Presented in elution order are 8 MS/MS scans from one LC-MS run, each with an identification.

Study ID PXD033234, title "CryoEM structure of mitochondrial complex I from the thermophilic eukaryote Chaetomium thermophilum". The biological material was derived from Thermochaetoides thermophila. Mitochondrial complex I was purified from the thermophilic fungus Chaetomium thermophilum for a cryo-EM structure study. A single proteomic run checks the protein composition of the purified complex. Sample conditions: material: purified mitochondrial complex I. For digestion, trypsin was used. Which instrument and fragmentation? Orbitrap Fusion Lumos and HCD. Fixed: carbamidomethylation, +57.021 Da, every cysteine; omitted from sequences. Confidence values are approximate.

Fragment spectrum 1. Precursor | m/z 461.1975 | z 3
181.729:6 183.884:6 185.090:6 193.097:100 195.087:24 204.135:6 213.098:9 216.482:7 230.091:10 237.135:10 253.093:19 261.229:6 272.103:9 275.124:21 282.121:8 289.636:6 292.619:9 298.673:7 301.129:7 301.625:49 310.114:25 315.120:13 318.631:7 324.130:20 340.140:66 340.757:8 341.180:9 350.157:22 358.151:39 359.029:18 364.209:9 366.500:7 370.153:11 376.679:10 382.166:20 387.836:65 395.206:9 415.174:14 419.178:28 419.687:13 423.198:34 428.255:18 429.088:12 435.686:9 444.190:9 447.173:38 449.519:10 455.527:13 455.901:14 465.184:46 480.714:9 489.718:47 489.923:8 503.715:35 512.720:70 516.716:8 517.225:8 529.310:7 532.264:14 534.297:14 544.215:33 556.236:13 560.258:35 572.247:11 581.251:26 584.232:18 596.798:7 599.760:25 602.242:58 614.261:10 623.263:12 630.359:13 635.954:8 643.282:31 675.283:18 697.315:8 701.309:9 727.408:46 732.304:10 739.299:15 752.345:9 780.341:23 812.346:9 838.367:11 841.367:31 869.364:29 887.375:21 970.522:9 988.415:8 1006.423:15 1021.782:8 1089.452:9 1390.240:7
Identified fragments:
193.10,a2
195.09,int HG
237.14,int VH
253.09,int HD
275.12,y2-H2O
292.62,y5-H2O++
301.13,int YH
301.63,y5++
310.11,int HDG
324.13,int HGE
340.14,b3-H2O
350.16,y3
358.15,b3
370.15,y6++
387.84,y10+++
415.17,b4
419.69,y7++
423.20,int HGEV
447.17,y4-H2O
455.53,p-NH3+++
465.18,y4
503.72,y9-H2O++
512.72,y9++
516.72,b9++
544.22,b5
572.25,y10-H2O++
581.25,y10++
584.23,y5-H2O
602.24,y5
643.28,b6
739.30,y6
752.35,a7
780.34,b7
838.37,y7
1006.42,y9-H2O
1089.45,b10
Assignment: GYHGEVHHDGHH
How sure: 99%
Monoisotopic mass: 1380.5708 Da
Intensity explained: 58%
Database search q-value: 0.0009
Termini: one end was not made by the enzyme
Residues the ladder does not order: G1-Y2

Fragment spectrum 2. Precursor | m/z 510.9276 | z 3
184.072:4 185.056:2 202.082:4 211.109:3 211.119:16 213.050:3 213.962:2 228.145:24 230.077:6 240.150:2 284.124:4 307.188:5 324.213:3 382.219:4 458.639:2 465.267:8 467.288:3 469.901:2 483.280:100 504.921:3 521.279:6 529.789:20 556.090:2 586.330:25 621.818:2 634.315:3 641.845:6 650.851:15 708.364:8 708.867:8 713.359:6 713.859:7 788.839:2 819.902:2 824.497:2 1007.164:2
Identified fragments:
202.08,a2
213.05,b2-NH3
230.08,b2
465.27,y7++
504.92,p-NH3+++
521.28,y8-NH3++
529.79,y8++
586.33,y9++
641.85,y10-H2O++
650.85,y10++
708.36,y11++
708.87,y11++ iso1
Assignment: NDEIENQLKRDR at M+1
How sure: 90%
Monoisotopic mass: 1528.7594 Da
Intensity explained: 35%
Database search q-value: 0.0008
Residues the ladder does not order: N6-R12

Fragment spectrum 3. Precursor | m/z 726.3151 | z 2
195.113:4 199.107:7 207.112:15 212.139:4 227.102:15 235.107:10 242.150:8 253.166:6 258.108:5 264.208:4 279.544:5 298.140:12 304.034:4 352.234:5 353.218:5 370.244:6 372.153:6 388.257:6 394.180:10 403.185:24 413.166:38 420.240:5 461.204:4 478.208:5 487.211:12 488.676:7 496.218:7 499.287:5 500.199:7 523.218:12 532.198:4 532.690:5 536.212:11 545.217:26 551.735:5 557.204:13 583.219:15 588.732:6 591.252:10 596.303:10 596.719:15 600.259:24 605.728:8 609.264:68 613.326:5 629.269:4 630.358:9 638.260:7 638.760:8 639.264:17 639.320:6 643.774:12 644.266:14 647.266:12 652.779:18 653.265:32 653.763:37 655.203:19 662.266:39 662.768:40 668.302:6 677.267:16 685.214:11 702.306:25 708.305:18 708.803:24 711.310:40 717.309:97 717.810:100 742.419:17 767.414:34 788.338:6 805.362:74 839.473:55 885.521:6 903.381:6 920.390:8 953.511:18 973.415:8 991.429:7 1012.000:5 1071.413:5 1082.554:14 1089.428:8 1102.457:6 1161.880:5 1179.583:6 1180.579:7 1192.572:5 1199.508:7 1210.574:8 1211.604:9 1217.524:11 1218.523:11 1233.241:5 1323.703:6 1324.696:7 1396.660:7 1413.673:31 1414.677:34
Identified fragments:
207.11,a2
235.11,b2
242.15,int AGL
298.14,int PEA
370.24,y4-H2O
388.26,y4
461.20,b4
487.21,y10-H2O++
496.22,y10++
532.69,b10++
551.74,y11-H2O++
596.72,b12++
600.26,y12-H2O++
609.26,y12++
613.33,y7-NH3
630.36,y7
643.77,y13-H2O++
644.27,b13-H2O++
652.78,y13++
653.27,b13++
653.76,b13++ iso1
685.21,b6
717.31,p-H2O++
717.81,p-NH3++
767.41,y8
920.39,y9
973.42,y10-H2O
991.43,y10
1102.46,y11-H2O
1199.51,y12-H2O
1217.52,y12
1218.52,y12 iso1
Assignment: FSPEADHGANAGLK and a calcium ion in place of two protons (+37.947 Da), position not fixed by the fragments
How sure: 90%

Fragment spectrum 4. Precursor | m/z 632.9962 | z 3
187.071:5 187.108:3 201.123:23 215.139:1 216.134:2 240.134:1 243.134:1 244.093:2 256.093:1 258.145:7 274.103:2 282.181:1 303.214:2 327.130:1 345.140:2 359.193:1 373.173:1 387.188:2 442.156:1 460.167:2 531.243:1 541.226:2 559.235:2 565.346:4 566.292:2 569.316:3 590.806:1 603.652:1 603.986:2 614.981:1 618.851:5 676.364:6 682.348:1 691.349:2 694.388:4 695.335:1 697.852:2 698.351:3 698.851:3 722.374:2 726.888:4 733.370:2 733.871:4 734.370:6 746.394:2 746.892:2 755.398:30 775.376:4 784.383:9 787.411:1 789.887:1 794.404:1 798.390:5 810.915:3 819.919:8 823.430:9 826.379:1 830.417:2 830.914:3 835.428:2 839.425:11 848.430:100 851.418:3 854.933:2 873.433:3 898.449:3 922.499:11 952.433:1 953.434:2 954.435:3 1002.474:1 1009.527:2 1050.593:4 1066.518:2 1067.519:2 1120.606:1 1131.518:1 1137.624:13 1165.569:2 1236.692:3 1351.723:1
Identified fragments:
187.07,int GE
187.11,int VS
201.12,b2
216.13,int SK
240.13,b3-H2O
244.09,int GEG
256.09,int GTD-H2O
258.15,b3
274.10,int GTD
303.21,y2
345.14,int GEGT
359.19,a4
373.17,int GTDV
387.19,b4
565.35,y4
569.32,y9++
603.65,y16+++
603.99,y16+++ iso1
618.85,y10++
676.36,y11++
694.39,y5
726.89,y12++
746.39,y13-H2O++
746.89,y13-NH3++
755.40,y13++
810.92,y14-H2O++
819.92,y14++
823.43,y6
839.43,y15-H2O++
848.43,y15++
922.50,y7
1050.59,y8
1120.61,y9-NH3
1137.62,y9
1236.69,y10
1351.72,y11
Assignment: SLGEGTDVSKVEEYVRK at M+1
How sure: 99%
Monoisotopic mass: 1894.9636 Da
Intensity explained: 74%
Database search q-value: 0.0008
Residues the ladder does not order: Y14-V15, R16-K17

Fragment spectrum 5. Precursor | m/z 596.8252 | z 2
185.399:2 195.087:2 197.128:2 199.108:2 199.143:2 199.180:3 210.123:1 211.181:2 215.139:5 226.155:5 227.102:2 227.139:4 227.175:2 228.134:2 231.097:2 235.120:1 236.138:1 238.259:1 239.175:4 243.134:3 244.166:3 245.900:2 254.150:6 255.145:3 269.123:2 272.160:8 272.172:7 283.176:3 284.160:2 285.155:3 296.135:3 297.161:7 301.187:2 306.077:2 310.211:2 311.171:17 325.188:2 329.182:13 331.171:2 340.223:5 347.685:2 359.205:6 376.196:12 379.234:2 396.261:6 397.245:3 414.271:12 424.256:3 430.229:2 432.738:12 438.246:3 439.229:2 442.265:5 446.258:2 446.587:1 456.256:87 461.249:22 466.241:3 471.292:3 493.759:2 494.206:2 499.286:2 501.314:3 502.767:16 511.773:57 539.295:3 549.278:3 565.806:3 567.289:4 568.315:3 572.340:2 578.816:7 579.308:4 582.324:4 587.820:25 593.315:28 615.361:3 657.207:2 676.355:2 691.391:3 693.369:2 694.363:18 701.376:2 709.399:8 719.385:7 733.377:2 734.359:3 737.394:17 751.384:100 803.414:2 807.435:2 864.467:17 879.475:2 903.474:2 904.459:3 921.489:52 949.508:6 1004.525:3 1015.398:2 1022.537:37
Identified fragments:
197.13,int LT-H2O
215.14,int LT
228.13,int GLG
235.12,int HP
244.17,a3
254.15,b3-H2O
255.15,y2-NH3
272.16,b3
272.17,y2
296.14,int GTH
301.19,a4
311.17,b4-H2O
329.18,b4
347.69,y6++
359.21,y3
376.20,y7++
414.27,a5
424.26,b5-H2O
432.74,y8++
438.25,y4-H2O
439.23,y4-NH3
442.27,b5
456.26,y4
471.29,a6
499.29,b6
502.77,y10-H2O++
511.77,y10++
568.32,y11++
582.32,b7-H2O
587.82,p-H2O++
593.32,y5
676.36,y6-H2O
694.36,y6
709.40,a8
719.39,b8-H2O
733.38,y7-H2O
734.36,y7-NH3
737.39,b8
751.38,y7
864.47,y8
903.47,b10-H2O
904.46,y9-NH3
1004.53,y10-H2O
1022.54,y10
Assignment: GLTGLGTHPSPR
How sure: 99%
Monoisotopic mass: 1191.6360 Da
Intensity explained: 72%
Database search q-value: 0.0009
Termini: one end was not made by the enzyme
Residues the ladder does not order: P11-R12

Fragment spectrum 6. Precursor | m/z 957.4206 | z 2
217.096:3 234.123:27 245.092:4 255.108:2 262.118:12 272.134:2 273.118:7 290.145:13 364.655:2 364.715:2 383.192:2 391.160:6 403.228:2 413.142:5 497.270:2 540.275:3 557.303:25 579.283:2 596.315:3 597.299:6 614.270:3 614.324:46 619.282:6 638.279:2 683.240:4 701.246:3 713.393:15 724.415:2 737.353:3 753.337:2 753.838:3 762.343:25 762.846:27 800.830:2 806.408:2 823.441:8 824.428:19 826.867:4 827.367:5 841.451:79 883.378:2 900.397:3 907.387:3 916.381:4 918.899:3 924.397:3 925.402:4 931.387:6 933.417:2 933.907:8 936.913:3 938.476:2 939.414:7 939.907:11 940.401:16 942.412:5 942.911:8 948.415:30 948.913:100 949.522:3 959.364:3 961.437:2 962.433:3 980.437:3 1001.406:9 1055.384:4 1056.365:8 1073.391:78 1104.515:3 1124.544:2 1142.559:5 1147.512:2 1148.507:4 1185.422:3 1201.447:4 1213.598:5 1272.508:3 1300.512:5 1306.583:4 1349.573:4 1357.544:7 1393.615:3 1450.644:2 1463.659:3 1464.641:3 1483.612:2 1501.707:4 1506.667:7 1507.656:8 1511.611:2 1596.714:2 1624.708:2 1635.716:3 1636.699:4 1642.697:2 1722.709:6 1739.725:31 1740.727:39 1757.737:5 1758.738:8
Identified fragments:
234.12,a2
245.09,b2-NH3
262.12,b2
272.13,y2-H2O
273.12,y2-NH3
290.15,y2
383.19,int PGID
403.23,y3
413.14,b3
540.28,y5-NH3
557.30,y5
596.32,y6-H2O
597.30,y6-NH3
614.32,y6
683.24,b7-H2O
701.25,b7
713.39,y7
823.44,y8-H2O
824.43,y8-NH3
826.87,y16++
827.37,y16++ iso1
841.45,y8
900.40,y17++
948.42,p-H2O++
948.91,p-NH3++
1055.38,b10-H2O
1056.37,b10-NH3
1073.39,b10
1124.54,y10-H2O
1142.56,y10
1201.45,b11
1213.60,y11
1300.51,b12
1357.54,b13
1483.61,a15
1501.71,y15
1511.61,b15
1624.71,b16
1722.71,b17-NH3
1739.73,b17
1740.73,b17 iso1
Assignment: NFEGGSSAWDQVGPGIDR plus a sodium ion in place of a proton (+21.982 Da), site not determined
How sure: 90%

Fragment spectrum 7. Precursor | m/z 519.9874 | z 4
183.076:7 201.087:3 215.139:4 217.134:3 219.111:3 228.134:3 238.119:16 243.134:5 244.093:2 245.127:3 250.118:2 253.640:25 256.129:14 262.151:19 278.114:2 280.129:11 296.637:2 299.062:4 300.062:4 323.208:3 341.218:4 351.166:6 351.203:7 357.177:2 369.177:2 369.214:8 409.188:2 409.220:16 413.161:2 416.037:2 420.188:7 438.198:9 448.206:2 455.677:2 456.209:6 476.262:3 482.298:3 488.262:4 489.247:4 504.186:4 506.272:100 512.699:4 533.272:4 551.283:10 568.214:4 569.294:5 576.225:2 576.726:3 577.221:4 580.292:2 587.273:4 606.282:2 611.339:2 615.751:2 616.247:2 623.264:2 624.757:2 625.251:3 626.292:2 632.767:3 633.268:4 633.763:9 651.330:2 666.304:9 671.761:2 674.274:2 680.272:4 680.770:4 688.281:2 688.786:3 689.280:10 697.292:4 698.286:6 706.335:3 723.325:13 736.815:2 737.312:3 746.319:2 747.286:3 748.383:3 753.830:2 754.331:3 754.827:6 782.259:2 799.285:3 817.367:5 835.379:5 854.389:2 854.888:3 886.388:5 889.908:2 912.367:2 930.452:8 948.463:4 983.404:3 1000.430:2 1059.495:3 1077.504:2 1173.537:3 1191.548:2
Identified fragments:
183.08,b2-H2O
201.09,b2
215.14,int LE-CO
238.12,int PAS-H2O
243.13,int LE
244.09,int EN
245.13,y2-NH3
250.12,int NY-CO
253.64,y4++
256.13,int PAS
262.15,y2
278.11,int NY
280.13,b3-H2O
351.17,b4-H2O
357.18,int LEN
369.18,b4
369.21,int PASI
409.22,y3
438.20,b5-H2O
456.21,b5
482.30,int PASII
488.26,y4-H2O
489.25,y4-NH3
506.27,y4
551.28,b6-H2O
569.29,b6
666.30,y5
689.28,y11-H2O++
698.29,y11++
723.33,y6
746.32,y12-NH3++
754.83,y12++
817.37,b8-H2O
835.38,b8
854.89,y14++
886.39,y7
930.45,b9-H2O
948.46,b9
983.40,y8-NH3
1000.43,y8
1059.50,b10-H2O
1077.50,b10
1173.54,b11-H2O
1191.55,b11
Assignment: EAPASIIELENYGCPFSR plus an aluminium ion in place of three protons (+23.958 Da), site not determined
How sure: 90%

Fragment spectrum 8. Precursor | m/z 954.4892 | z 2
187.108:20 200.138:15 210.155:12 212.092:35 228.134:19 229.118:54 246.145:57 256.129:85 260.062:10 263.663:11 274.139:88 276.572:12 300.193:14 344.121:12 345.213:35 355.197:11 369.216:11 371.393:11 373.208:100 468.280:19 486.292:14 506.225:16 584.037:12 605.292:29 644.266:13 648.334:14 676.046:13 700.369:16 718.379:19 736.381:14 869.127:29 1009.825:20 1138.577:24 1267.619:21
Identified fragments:
187.11,int SV
228.13,y2-H2O
229.12,y2-NH3
246.15,y2
256.13,b3-H2O
274.14,b3
300.19,int VIS
344.12,int NND
345.21,y3
355.20,b4-H2O
373.21,b4
468.28,b5-H2O
486.29,b5
718.38,b7-H2O
736.38,b7
Assignment: SSVVISYLGNINNDSVNL
How sure: 90%
Monoisotopic mass: 1906.9636 Da
Intensity explained: 63%
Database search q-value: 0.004
Termini: one end was not made by the enzyme
Residues the ladder does not order: S1-V3, S6-Y7, L8-S15, N17-L18